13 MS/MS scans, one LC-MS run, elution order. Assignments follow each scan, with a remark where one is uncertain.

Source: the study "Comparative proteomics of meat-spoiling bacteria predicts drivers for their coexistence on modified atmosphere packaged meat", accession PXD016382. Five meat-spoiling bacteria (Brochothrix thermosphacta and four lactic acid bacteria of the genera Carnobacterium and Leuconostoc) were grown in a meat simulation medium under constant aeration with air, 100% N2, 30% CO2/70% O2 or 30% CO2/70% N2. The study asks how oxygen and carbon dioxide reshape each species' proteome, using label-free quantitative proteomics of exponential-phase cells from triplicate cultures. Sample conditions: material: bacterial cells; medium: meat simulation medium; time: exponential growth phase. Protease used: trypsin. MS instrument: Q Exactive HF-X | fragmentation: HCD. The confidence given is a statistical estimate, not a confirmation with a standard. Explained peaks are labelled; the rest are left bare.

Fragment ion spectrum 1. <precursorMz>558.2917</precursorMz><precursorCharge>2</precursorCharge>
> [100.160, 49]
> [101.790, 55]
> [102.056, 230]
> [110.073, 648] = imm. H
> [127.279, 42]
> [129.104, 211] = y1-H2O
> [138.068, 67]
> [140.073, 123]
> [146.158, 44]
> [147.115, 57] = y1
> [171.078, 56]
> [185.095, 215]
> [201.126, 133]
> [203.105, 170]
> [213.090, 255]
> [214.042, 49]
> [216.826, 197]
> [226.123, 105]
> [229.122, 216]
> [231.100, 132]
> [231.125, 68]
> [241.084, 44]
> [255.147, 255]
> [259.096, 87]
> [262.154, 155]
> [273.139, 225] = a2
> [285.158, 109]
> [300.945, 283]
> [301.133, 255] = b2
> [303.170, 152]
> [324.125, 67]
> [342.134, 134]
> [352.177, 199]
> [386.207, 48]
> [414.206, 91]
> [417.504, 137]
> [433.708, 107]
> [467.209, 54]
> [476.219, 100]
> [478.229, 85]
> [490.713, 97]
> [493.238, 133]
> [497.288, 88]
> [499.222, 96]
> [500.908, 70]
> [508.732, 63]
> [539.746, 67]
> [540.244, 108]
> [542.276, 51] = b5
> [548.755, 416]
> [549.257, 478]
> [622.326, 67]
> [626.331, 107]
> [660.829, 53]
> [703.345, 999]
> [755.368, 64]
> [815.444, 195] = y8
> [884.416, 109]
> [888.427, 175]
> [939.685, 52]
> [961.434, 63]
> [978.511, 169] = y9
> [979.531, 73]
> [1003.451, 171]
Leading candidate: HYGALQGQNK (confidence 70%) / none of these (confidence 30%)

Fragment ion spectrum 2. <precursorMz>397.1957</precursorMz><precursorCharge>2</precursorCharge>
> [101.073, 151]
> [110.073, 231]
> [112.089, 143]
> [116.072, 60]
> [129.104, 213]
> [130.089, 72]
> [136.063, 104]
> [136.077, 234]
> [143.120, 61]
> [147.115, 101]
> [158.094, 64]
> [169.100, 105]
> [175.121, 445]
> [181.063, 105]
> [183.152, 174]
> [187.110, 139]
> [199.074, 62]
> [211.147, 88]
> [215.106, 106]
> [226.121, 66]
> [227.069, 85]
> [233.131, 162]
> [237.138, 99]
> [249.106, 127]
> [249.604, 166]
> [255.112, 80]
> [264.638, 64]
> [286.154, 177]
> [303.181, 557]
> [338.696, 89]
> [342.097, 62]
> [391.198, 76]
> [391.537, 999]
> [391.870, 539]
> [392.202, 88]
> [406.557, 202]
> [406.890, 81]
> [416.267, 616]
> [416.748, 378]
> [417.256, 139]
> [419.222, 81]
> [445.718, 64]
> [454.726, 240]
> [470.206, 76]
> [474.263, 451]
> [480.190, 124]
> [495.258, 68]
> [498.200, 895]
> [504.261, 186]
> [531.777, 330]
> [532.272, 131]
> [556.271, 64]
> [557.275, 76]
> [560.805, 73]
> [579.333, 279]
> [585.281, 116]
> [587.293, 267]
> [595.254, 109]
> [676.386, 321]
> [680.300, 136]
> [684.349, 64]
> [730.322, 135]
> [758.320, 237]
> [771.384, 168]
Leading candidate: none found

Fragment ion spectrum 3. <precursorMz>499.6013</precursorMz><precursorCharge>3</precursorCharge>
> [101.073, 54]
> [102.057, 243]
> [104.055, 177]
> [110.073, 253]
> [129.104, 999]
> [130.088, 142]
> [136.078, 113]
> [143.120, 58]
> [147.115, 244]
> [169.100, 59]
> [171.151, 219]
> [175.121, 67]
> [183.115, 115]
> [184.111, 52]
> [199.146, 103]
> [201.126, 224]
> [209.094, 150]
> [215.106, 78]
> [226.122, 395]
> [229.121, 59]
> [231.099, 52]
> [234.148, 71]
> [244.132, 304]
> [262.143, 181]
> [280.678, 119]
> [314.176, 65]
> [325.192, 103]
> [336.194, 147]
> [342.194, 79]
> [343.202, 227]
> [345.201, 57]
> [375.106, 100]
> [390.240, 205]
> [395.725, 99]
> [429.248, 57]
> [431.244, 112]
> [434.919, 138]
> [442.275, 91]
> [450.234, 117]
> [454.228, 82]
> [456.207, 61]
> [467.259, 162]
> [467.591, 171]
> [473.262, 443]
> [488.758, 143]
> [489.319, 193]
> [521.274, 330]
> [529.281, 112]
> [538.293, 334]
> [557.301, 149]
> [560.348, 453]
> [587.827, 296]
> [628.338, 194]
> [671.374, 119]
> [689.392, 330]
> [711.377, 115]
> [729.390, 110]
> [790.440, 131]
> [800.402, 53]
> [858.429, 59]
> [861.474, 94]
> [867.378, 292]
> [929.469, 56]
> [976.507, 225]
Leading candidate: unassigned

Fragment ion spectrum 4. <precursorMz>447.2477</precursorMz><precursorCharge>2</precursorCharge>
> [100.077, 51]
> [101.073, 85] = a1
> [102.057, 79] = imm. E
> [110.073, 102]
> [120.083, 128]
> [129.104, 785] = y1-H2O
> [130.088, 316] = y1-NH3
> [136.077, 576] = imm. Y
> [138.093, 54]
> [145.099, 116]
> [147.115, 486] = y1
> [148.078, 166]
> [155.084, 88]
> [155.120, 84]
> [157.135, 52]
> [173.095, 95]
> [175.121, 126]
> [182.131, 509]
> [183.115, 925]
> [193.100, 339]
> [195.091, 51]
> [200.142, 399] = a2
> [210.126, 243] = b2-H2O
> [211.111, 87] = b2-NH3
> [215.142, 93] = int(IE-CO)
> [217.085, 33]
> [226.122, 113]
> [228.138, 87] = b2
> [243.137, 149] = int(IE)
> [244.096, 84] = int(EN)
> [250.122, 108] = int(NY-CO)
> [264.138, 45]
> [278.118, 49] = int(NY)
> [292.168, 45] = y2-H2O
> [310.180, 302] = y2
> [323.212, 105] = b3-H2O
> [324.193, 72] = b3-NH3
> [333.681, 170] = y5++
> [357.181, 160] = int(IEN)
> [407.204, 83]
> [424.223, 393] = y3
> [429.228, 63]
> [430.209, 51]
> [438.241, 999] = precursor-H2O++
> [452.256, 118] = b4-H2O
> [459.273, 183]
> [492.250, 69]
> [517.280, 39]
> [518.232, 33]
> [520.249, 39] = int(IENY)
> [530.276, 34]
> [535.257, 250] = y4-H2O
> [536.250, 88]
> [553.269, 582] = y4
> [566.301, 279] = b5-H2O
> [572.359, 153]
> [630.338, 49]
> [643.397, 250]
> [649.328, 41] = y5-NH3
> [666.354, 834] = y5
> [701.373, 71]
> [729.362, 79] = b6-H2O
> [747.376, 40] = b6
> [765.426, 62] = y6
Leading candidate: QVIENYK (confidence 70%) / none of these (confidence 30%)

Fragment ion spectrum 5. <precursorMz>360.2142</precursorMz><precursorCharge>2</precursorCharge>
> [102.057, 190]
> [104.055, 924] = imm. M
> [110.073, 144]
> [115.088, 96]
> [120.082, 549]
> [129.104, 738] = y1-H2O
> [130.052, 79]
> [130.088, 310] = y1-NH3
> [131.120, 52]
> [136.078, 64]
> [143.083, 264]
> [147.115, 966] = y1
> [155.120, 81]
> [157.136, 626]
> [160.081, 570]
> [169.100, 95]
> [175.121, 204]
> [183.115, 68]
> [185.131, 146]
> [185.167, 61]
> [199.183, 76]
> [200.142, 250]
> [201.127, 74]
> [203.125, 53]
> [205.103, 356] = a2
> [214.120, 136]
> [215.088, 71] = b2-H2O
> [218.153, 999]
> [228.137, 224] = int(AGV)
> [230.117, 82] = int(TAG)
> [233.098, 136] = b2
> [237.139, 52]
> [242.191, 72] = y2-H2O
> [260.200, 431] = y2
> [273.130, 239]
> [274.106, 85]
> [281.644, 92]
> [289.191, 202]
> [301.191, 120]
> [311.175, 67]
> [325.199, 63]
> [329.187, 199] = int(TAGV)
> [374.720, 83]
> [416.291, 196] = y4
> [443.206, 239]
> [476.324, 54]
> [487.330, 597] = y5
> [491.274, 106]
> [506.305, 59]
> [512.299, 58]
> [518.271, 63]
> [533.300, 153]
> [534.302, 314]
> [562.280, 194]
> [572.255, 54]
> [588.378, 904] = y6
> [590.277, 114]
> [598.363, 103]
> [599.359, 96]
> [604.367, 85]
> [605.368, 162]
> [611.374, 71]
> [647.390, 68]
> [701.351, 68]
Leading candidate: MTAGVIK (confidence 85%) / none of these (confidence 15%)
PTMs: none
Calculated mass: 718.4047 Da
Mass error: +12.6 ppm
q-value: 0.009

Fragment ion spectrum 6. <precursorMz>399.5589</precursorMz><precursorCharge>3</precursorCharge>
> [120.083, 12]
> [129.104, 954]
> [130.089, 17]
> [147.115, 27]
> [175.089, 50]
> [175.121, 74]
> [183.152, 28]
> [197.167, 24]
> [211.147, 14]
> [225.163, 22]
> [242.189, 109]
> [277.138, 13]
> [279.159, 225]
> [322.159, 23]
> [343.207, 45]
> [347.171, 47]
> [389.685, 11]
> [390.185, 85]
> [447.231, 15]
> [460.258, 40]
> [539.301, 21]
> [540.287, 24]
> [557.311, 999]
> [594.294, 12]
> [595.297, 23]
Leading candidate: unassigned

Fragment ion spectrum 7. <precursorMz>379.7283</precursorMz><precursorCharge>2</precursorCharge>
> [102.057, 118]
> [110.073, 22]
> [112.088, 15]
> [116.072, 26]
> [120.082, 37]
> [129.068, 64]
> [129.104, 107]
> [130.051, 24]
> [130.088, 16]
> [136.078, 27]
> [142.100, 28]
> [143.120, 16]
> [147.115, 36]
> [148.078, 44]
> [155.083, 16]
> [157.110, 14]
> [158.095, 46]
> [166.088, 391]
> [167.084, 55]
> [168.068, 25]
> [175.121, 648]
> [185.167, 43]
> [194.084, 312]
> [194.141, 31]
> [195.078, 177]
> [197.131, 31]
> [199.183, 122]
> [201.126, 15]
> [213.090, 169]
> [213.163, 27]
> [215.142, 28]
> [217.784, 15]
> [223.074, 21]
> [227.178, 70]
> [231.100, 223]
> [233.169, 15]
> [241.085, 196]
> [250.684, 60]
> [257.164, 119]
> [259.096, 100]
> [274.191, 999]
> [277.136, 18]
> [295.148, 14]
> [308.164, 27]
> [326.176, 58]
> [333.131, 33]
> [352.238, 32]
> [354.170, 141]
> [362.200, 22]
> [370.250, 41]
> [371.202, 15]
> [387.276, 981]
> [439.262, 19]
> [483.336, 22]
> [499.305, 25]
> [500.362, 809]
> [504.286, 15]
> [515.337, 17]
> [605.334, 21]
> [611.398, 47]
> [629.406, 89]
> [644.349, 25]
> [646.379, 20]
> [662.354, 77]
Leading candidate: no reliable match

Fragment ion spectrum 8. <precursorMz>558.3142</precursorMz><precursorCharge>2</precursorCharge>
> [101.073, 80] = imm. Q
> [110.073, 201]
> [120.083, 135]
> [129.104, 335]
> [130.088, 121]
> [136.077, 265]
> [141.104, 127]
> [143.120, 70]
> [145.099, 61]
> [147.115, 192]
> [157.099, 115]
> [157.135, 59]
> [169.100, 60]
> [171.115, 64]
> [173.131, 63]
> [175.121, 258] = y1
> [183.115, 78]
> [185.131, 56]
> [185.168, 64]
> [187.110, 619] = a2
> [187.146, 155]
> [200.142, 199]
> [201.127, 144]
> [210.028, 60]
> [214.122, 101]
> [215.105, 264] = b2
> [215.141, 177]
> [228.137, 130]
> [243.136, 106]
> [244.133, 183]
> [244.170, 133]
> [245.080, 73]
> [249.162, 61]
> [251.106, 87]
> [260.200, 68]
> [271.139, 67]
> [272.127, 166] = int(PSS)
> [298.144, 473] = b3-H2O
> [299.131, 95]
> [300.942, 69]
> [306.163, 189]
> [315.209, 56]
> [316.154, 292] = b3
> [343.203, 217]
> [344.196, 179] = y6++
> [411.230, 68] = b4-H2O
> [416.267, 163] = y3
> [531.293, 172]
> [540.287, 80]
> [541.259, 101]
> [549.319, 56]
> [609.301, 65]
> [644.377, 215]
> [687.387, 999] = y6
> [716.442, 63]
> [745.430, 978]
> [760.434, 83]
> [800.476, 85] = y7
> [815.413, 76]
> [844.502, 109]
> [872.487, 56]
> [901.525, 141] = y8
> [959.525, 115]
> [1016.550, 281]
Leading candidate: DVTLPSSLQR (confidence 80%) / none of these (confidence 20%)

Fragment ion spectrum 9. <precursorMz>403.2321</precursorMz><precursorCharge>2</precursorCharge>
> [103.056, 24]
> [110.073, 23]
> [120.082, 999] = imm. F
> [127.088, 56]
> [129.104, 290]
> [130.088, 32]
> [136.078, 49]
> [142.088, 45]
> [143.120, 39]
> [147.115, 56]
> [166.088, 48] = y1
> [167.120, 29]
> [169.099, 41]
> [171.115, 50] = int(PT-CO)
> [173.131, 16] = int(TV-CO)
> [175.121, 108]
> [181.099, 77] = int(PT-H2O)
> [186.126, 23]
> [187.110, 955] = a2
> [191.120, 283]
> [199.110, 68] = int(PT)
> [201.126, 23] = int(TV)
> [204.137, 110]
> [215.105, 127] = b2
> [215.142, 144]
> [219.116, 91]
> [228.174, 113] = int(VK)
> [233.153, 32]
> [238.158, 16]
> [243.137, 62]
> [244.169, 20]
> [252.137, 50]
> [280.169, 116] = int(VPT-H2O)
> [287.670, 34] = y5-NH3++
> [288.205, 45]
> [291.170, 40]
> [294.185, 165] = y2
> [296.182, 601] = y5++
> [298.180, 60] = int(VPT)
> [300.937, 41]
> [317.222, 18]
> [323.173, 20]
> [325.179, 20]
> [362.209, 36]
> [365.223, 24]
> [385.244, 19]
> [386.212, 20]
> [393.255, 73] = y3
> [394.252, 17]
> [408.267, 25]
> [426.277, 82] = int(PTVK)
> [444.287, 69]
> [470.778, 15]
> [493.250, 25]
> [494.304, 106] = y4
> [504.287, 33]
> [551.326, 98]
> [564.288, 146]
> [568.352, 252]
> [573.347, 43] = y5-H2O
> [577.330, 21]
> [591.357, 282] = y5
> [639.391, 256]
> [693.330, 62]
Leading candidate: DVPTVKF (confidence 80%) / none of these (confidence 20%)

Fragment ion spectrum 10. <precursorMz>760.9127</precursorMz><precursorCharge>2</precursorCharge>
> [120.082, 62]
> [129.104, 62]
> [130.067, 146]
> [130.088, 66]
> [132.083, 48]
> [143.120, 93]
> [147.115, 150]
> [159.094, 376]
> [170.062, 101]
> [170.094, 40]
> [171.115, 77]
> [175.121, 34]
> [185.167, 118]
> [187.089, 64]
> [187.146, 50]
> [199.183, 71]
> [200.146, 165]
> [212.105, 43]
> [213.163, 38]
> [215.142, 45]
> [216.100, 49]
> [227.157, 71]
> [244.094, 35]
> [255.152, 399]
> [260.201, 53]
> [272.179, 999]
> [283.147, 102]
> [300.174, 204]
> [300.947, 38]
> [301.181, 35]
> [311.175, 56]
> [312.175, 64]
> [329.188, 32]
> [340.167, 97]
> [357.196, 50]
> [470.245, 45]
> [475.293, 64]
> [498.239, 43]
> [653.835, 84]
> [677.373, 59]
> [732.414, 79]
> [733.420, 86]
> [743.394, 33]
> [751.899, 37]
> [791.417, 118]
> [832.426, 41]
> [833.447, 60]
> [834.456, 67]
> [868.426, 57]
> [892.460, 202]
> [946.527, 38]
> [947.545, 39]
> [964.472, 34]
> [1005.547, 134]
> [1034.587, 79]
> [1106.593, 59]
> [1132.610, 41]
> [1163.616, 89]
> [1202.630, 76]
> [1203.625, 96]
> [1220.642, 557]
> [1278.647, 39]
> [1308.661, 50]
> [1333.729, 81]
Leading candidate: unknown

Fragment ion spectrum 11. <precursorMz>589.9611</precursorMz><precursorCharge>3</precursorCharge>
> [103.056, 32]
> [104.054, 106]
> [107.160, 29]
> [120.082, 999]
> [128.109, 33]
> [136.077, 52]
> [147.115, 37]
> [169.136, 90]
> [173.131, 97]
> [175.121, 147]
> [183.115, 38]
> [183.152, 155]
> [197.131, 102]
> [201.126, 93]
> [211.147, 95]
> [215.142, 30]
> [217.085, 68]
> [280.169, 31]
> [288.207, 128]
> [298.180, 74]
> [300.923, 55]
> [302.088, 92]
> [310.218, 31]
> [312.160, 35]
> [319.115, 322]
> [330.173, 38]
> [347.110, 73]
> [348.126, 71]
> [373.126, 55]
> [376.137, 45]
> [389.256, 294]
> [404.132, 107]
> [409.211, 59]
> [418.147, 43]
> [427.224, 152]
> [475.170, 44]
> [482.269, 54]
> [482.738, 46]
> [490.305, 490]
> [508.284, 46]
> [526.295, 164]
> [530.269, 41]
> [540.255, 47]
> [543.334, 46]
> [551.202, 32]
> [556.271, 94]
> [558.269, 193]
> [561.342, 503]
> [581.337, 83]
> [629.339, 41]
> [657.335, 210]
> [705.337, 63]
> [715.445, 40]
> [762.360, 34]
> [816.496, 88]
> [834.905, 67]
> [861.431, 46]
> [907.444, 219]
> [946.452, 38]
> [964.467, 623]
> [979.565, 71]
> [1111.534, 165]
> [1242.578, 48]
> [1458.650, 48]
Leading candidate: no confident match

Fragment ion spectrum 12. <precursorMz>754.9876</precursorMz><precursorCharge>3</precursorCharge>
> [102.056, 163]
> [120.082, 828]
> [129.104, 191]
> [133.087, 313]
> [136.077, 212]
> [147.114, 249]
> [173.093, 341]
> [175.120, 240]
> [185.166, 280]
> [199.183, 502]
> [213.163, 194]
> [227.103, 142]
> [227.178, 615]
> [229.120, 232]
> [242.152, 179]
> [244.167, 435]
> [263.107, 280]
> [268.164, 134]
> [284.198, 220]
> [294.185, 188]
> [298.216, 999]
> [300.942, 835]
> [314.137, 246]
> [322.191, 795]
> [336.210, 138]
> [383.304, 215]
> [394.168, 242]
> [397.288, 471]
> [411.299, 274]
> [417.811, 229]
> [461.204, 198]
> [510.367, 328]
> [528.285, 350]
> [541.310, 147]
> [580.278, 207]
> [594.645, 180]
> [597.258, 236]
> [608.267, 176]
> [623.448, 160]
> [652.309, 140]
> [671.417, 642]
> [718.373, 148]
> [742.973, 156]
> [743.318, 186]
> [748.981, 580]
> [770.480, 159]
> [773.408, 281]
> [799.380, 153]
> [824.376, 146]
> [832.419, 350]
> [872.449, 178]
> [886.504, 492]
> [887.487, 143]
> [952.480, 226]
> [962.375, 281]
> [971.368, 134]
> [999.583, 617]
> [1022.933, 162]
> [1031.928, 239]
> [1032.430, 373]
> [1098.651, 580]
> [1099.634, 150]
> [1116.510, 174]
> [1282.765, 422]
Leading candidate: not identified

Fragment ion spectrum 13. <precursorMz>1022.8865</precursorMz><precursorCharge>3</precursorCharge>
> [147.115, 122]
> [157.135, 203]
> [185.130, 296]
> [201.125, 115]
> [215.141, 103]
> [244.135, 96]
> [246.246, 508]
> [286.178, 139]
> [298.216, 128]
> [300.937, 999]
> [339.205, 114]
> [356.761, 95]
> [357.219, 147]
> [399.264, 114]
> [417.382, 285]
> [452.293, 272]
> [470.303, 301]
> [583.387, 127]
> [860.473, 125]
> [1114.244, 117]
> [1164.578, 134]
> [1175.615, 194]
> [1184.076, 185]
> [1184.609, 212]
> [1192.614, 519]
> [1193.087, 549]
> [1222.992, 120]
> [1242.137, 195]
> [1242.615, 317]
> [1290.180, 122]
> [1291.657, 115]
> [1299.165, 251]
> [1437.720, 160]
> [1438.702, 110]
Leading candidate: unknown